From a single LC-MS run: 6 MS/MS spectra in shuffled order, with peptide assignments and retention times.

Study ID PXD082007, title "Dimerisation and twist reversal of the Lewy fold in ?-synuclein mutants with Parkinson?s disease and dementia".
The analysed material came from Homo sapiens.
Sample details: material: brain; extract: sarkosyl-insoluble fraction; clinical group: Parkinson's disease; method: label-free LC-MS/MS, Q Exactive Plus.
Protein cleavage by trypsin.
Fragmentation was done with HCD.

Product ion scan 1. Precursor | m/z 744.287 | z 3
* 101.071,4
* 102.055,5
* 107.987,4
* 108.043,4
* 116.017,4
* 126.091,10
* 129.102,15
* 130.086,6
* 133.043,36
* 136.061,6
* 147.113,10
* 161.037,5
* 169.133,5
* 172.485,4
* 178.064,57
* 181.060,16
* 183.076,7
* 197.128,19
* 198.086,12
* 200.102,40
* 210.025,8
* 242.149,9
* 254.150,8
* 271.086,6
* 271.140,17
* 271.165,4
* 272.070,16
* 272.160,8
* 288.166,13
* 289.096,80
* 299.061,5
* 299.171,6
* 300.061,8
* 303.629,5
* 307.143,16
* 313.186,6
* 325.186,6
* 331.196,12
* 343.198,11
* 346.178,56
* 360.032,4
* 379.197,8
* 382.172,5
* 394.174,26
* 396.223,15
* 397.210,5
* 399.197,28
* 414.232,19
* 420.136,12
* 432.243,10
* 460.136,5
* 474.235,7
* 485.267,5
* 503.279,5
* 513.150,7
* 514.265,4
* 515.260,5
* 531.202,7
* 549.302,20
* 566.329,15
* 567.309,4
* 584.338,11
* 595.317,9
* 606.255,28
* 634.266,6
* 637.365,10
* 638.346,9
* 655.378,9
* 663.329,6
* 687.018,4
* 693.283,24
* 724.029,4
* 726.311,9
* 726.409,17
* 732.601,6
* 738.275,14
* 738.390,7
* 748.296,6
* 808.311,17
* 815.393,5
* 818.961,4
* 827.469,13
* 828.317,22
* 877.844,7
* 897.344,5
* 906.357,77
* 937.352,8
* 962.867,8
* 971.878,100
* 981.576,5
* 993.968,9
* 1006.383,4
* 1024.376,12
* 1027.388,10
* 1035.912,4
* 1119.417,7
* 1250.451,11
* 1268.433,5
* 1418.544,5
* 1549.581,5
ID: C(cam)QMGVC(cam)RADESEDSPDSC(cam)K (confidence 99%)
Annotation: 101.071 (imm(Q)) | 102.055 (imm(E)) | 129.102 (y1-H2O) | 130.086 (y1-NH3) | 133.043 (a1) | 147.113 (y1) | 271.086 (b2-H2O) | 272.070 (b2-NH3) | 289.096 (b2) | 303.629 (y5 2+) | 307.143 (y2) | 394.174 (y3) | 420.136 (b3) | 460.136 (b4-NH3) | 531.202 (b9-NH3 2+) | 606.255 (y5) | 693.283 (y6) | 738.275 (precursor-H2O 3+) | 748.296 (y13 2+) | 808.311 (y7) | 828.317 (y14 2+) | 877.844 (y15 2+) | 897.344 (y16-H2O 2+) | 906.357 (y16 2+) | 937.352 (y8) | 962.867 (b17 2+) | 971.878 (y17 2+) | 1006.383 (y9-H2O) | 1024.376 (y9) | 1027.388 (y18-NH3 2+) | 1035.912 (y18 2+) | 1250.451 (y11-H2O) | 1268.433 (y11)
Eluted at 30.2 min

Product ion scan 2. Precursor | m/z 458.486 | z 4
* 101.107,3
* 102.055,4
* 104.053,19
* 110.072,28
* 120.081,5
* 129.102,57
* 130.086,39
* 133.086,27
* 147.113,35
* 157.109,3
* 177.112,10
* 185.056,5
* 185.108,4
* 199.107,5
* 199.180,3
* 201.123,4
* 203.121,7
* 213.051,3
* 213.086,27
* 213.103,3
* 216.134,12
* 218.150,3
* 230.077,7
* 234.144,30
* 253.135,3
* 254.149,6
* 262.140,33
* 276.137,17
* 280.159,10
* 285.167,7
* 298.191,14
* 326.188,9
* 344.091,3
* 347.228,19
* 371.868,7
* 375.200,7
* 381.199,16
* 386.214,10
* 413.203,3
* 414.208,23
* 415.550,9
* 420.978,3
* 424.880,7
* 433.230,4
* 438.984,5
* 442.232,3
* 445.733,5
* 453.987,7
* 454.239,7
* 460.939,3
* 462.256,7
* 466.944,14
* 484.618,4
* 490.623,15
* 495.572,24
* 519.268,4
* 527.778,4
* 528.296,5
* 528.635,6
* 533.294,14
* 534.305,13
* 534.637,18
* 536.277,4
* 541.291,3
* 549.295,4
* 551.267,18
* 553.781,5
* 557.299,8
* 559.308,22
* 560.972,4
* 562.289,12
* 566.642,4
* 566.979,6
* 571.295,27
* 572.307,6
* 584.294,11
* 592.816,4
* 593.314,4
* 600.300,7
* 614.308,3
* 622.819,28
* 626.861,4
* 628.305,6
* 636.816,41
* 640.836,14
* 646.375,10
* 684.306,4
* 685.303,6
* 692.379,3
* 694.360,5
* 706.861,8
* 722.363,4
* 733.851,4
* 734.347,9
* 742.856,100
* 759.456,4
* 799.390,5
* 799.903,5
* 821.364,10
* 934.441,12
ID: RQEHLSRFSMPDLSK (confidence 99%)
Annotation: 101.107 (imm(K)) | 102.055 (imm(E)) | 104.053 (imm(M)) | 110.072 (imm(H)) | 120.081 (imm(F)) | 129.102 (y1-H2O) | 130.086 (y1-NH3) | 147.113 (y1) | 201.123 (int LS) | 213.086 (int PD) | 216.134 (y2-H2O) | 234.144 (y2) | 276.137 (b4 2+) | 280.159 (y5 2+) | 285.167 (b2) | 347.228 (y3) | 381.199 (b9 3+) | 386.214 (a3) | 413.203 (int PDLS) | 414.208 (b3) | 424.880 (b10 3+) | 445.733 (b7-NH3 2+) | 453.987 (precursor-H2O 4+) | 454.239 (precursor-H2O 4+ iso1) | 462.256 (y4) | 495.572 (b12 3+) | 519.268 (b8-NH3 2+) | 527.778 (b8 2+) | 551.267 (b4) | 559.308 (y5) | 571.295 (b9 2+) | 584.294 (y10 2+) | 628.305 (b10-NH3 2+) | 636.816 (b10 2+) | 640.836 (y11 2+) | 733.851 (b12-H2O 2+) | 742.856 (b12 2+) | 799.390 (b13 2+)
Eluted at 81.5 min

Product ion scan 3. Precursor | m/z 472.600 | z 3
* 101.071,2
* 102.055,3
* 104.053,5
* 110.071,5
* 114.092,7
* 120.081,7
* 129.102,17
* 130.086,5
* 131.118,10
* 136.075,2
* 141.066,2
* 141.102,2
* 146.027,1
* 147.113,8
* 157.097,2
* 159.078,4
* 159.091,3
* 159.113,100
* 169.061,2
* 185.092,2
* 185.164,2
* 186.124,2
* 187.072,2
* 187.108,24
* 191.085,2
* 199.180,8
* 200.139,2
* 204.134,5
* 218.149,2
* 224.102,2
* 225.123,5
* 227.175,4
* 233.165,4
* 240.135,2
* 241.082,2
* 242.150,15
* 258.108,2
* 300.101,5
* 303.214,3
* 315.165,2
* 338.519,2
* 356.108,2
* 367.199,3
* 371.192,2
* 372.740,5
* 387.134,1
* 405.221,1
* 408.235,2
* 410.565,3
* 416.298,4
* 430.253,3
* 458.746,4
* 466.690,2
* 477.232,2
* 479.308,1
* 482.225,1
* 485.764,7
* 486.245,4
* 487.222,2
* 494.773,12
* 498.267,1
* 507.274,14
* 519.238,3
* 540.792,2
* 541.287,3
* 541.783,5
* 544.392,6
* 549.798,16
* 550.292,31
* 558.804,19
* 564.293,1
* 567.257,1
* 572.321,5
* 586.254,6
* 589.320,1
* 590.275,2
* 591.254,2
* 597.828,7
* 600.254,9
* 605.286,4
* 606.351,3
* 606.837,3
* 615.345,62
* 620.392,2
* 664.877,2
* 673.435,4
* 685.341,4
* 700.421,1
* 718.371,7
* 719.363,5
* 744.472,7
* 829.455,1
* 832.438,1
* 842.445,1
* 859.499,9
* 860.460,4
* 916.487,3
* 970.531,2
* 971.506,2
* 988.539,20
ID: SVLQEDAEKLRK (confidence 99%)
Annotation: 101.071 (imm(Q)) | 102.055 (imm(E)) | 129.102 (y1-H2O) | 130.086 (y1-NH3) | 147.113 (y1) | 159.078 (int DA-CO) | 159.113 (a2) | 187.072 (int DA) | 187.108 (b2) | 200.139 (y3-NH3 2+) | 242.150 (int LQ) | 258.108 (int QE) | 303.214 (y2) | 371.192 (int LQE) | 372.740 (y6 2+) | 410.565 (y10 3+) | 416.298 (y3) | 430.253 (y7 2+) | 485.764 (y8-H2O 2+) | 494.773 (y8 2+) | 544.392 (y4) | 549.798 (y9-H2O 2+) | 550.292 (y9-NH3 2+) | 558.804 (y9 2+) | 606.837 (y10-NH3 2+) | 615.345 (y10 2+) | 664.877 (y11 2+) | 673.435 (y5) | 744.472 (y6) | 859.499 (y7) | 970.531 (y8-H2O) | 971.506 (y8-NH3) | 988.539 (y8)
Eluted at 52.6 min

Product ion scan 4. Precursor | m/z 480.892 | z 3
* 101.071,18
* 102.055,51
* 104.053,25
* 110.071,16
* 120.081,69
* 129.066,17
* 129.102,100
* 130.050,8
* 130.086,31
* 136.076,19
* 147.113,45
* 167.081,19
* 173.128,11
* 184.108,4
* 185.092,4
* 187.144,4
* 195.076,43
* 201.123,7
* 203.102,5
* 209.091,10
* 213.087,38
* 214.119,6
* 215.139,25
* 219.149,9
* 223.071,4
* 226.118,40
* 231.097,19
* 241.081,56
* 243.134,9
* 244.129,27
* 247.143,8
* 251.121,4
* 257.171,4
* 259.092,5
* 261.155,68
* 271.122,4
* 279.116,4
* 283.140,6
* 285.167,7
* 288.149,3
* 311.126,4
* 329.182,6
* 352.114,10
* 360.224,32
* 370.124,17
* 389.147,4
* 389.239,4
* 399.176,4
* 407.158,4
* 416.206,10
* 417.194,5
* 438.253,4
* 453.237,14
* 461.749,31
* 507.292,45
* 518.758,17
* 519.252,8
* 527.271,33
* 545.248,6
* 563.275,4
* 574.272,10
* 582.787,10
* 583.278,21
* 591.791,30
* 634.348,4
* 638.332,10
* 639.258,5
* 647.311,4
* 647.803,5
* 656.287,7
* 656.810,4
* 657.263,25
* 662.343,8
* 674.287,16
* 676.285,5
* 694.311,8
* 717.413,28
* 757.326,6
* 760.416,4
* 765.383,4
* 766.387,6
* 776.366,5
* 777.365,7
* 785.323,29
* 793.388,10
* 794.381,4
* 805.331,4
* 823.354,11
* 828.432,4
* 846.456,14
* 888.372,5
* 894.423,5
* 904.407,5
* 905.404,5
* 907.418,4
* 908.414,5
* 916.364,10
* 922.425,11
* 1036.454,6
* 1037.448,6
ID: EEEMRQMFVNK (confidence 99%)
Annotation: 101.071 (imm(Q)) | 102.055 (a1) | 104.053 (imm(M)) | 120.081 (imm(F)) | 129.102 (y1-H2O) | 130.086 (y1-NH3) | 147.113 (y1) | 214.119 (int VN) | 219.149 (int FV-CO) | 231.097 (a2) | 241.081 (b2-H2O) | 244.129 (y2-NH3) | 247.143 (int FV) | 251.121 (int MF-CO) | 257.171 (int RQ-CO) | 259.092 (b2) | 261.155 (y2) | 279.116 (int MF) | 285.167 (int RQ) | 288.149 (int MR) | 360.224 (y3) | 370.124 (b3-H2O) | 416.206 (int MRQ) | 417.194 (int EMR) | 453.237 (y7-NH3 2+) | 461.749 (y7 2+) | 507.292 (y4) | 518.758 (y8-NH3 2+) | 527.271 (y8 2+) | 545.248 (int EMRQ) | 563.275 (int RQMF) | 582.787 (y9-H2O 2+) | 583.278 (y9-NH3 2+) | 591.791 (y9 2+) | 638.332 (y5) | 647.311 (y10-H2O 2+) | 647.803 (y10-NH3 2+) | 657.263 (b5-H2O) | 766.387 (y6) | 785.323 (b6-H2O) | 916.364 (b7-H2O)
Eluted at 63.9 min

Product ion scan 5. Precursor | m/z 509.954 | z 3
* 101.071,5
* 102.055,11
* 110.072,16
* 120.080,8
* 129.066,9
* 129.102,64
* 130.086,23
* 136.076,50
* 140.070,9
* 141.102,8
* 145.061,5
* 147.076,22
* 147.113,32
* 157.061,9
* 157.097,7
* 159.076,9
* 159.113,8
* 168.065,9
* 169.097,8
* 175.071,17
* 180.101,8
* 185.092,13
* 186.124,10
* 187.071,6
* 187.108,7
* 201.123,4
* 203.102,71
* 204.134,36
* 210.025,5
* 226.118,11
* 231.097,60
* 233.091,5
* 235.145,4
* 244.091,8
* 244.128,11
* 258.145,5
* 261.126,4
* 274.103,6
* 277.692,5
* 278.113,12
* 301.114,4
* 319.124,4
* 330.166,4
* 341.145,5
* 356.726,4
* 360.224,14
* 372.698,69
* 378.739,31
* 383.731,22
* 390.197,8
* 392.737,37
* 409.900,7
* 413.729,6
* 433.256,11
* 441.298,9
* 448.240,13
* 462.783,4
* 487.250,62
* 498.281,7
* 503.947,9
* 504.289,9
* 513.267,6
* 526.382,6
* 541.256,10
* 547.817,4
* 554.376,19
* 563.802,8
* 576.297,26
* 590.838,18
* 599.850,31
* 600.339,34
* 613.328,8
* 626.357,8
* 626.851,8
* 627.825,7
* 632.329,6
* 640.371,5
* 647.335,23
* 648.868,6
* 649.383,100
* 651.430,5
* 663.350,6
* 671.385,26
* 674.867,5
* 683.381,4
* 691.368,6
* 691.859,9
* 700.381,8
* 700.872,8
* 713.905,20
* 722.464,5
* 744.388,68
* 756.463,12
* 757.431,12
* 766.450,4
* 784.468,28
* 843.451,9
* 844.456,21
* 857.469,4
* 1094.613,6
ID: TEVGRKLPASEGVGK (confidence 99%)
Annotation: 102.055 (imm(E)) | 129.102 (y1-H2O) | 130.086 (y1-NH3) | 141.102 (int PA-CO) | 147.113 (y1) | 157.097 (int VG) | 159.076 (int AS) | 169.097 (int PA) | 186.124 (y2-H2O) | 187.071 (int EG) | 187.108 (y2-NH3) | 203.102 (a2) | 204.134 (y2) | 231.097 (b2) | 274.103 (int SEG) | 330.166 (b3) | 360.224 (y4) | 372.698 (y8 2+) | 383.731 (b7-H2O 2+) | 392.737 (b7 2+) | 433.256 (y13 3+) | 503.947 (precursor-H2O 3+) | 576.297 (y6) | 590.838 (y12-H2O 2+) | 599.850 (y12 2+) | 613.328 (b12 2+) | 640.371 (y13-H2O 2+) | 647.335 (y7) | 649.383 (y13 2+) | 671.385 (b6) | 691.368 (b14 2+) | 713.905 (y14 2+) | 744.388 (y8) | 766.450 (b7-H2O) | 784.468 (b7) | 857.469 (y9)
Eluted at 25.4 min

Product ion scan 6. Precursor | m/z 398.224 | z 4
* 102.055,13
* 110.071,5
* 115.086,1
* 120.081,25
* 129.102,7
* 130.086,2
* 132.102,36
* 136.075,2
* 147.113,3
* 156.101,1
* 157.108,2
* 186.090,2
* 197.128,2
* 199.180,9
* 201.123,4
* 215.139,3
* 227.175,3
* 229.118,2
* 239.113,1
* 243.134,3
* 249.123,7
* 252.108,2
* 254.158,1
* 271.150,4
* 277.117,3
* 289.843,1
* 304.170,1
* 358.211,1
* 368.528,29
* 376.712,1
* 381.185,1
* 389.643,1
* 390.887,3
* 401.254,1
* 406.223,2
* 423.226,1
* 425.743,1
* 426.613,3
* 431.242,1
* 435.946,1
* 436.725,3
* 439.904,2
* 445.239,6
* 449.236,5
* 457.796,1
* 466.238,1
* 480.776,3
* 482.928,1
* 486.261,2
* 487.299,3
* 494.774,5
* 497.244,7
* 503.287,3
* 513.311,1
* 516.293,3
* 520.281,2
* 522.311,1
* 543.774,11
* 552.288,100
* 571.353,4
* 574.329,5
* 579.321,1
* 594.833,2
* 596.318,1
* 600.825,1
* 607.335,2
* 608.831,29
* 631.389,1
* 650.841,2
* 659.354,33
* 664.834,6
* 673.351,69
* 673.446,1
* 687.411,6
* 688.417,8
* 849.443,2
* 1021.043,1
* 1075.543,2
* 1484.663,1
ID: RNPEVRHVDLEIL (confidence 99%)
Annotation: 102.055 (imm(E)) | 110.071 (imm(H)) | 132.102 (y1) | 201.123 (int EV-CO) | 215.139 (int LE-CO) | 227.175 (y2-H2O) | 229.118 (int EV) | 243.134 (int LE) | 249.123 (b4 2+) | 271.150 (b2) | 368.528 (b9 3+) | 376.712 (b6 2+) | 406.223 (b10 3+) | 436.725 (b7-NH3 2+) | 445.239 (b7 2+) | 449.236 (b11 3+) | 486.261 (b8-NH3 2+) | 494.774 (b8 2+) | 497.244 (b4) | 543.774 (b9-NH3 2+) | 552.288 (b9 2+) | 596.318 (b5) | 608.831 (b10 2+) | 664.834 (b11-NH3 2+) | 673.351 (b11 2+)
Eluted at 107.4 min